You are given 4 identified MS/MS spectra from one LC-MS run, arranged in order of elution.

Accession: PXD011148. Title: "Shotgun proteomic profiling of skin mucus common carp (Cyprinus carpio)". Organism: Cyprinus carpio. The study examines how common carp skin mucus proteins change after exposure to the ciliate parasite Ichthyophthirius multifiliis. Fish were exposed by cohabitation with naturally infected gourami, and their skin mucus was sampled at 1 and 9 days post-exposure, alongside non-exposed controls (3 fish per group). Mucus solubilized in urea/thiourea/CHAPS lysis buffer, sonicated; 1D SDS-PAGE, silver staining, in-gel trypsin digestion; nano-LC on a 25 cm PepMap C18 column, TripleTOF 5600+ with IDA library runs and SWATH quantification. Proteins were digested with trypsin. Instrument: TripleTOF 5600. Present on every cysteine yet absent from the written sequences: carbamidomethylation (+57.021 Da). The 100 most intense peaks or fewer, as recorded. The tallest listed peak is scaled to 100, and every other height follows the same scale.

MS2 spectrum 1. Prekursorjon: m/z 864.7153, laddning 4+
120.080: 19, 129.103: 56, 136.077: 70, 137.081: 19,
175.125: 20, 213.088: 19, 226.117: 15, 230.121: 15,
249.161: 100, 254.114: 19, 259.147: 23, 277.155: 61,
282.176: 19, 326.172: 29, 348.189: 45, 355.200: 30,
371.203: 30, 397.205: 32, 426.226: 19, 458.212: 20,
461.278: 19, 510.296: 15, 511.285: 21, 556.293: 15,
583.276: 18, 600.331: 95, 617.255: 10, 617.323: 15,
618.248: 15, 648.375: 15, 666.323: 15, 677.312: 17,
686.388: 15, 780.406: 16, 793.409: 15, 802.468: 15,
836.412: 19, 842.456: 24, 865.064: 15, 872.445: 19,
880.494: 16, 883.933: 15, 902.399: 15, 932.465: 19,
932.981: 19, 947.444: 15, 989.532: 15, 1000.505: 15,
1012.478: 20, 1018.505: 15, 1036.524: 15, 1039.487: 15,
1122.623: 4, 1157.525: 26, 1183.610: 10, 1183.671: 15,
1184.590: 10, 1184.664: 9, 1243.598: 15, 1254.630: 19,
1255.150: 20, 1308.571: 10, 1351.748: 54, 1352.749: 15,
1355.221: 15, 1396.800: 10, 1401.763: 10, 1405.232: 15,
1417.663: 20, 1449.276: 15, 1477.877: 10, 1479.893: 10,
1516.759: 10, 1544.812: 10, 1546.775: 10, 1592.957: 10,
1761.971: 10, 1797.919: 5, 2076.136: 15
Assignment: YIAIVSTTVETSDPEKEIKPALDLLEPVEQK (confidence 90%)
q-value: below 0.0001; Measured neutral mass: 3454.832 Da
Labelled peaks:
129.10	y1-H2O
136.08	imm(Y)
137.08	imm(Y) iso1
249.16	a2
259.15	b2-H2O
277.16	b2
326.17	int. EPV
348.19	b3
355.20	int. PEK
461.28	b4
510.30	int. PALDL
600.33	y5
842.46	y7
932.47	b17^2
1183.67	y10
1351.75	y12
1352.75	y12 iso1
1355.22	b25-H2O^2
1405.23	y25^2
1592.96	y14
2076.14	y18

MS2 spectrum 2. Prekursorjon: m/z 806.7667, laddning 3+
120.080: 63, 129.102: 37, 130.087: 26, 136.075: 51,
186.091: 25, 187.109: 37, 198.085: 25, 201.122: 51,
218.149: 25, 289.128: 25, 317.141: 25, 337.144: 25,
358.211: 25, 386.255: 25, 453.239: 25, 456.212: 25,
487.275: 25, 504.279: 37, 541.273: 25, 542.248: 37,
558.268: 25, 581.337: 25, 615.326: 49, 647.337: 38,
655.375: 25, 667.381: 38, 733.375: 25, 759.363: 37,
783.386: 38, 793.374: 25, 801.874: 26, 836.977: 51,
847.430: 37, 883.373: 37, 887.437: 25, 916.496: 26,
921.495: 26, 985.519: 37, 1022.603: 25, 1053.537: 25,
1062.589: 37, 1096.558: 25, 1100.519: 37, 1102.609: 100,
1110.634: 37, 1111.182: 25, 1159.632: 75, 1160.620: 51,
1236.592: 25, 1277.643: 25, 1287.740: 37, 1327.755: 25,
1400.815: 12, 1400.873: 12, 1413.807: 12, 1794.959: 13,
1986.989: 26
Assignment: DVDGFLVGGASLKPEFIDIINAK (confidence 90%)
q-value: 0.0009; Species: Cyprinus carpio; Measured neutral mass: 2417.278 Da
Labelled peaks:
120.08	imm(F)
129.10	y1-H2O
130.09	y1-NH3
187.11	a2
201.12	y2-NH3
218.15	y2
655.38	y6-H2O
836.98	y16^2
916.50	y8-NH3
1062.59	y9
1102.61	y21^2
1159.63	y10
1287.74	y11
1400.82	y12

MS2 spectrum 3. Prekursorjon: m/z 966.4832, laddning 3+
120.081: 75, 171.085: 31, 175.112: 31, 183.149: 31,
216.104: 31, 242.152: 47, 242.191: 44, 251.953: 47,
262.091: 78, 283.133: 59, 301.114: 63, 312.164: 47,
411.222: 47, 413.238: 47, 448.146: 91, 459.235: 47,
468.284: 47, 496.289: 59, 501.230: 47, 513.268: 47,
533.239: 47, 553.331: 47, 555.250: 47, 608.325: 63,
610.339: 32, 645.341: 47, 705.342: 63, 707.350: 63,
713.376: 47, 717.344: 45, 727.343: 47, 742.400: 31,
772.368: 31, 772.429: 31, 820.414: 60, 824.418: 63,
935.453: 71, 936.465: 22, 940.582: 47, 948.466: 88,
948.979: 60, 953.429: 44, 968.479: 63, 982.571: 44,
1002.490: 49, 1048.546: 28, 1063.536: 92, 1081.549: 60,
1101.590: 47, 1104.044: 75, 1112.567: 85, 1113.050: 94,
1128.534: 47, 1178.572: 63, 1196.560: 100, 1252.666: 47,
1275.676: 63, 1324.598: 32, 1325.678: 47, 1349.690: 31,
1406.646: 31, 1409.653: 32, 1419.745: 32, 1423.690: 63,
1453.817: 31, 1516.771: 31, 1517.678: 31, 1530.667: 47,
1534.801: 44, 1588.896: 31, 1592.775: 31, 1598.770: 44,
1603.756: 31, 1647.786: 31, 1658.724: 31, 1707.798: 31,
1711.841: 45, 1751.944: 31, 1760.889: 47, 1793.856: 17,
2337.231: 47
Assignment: ADNM[Oxidation]IIQSIALLDQLDKDINTFSM[Oxidation]R (confidence 90%)
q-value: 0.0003; Measured neutral mass: 2896.428 Da
Labelled peaks:
120.08	imm(F)
301.11	b3
448.15	b4
707.35	y6-CH4SO
935.45	y8-CH4SO
948.47	y16^2
1002.49	b9
1048.55	y18^2
1104.04	y19-NH3^2
1112.57	y19^2
1178.57	y10-CH4SO
1598.77	y13
1711.84	y14
2337.23	y20

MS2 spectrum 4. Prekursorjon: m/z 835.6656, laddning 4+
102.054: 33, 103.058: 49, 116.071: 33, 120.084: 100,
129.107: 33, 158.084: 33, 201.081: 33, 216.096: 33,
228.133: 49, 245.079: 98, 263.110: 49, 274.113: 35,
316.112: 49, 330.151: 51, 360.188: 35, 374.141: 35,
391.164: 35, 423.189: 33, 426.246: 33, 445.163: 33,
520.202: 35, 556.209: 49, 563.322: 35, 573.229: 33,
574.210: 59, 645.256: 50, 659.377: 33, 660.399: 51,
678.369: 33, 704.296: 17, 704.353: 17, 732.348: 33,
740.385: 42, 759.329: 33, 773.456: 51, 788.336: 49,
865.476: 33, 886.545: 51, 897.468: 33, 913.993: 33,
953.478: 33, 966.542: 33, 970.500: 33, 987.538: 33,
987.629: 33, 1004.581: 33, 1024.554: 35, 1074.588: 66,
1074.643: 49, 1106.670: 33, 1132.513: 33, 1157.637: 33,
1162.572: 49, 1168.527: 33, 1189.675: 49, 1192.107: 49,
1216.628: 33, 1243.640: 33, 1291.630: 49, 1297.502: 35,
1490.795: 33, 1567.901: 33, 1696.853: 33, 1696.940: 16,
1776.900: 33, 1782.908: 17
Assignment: [Gln->pyro-Glu]-QAFDEAIAELDTLNEESYKDSTLIMQLLR (confidence 90%)
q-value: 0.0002; Measured neutral mass: 3338.633 Da
Labelled peaks:
102.05	imm(E)
120.08	imm(F)
316.11	int. DEA
330.15	b3
556.21	b5-H2O
574.21	b5
645.26	b6
659.38	y11^2
773.46	y6
886.55	y7
970.50	y16^2
1074.64	y9
1168.53	b11-H2O
1189.68	y10
1291.63	y22^2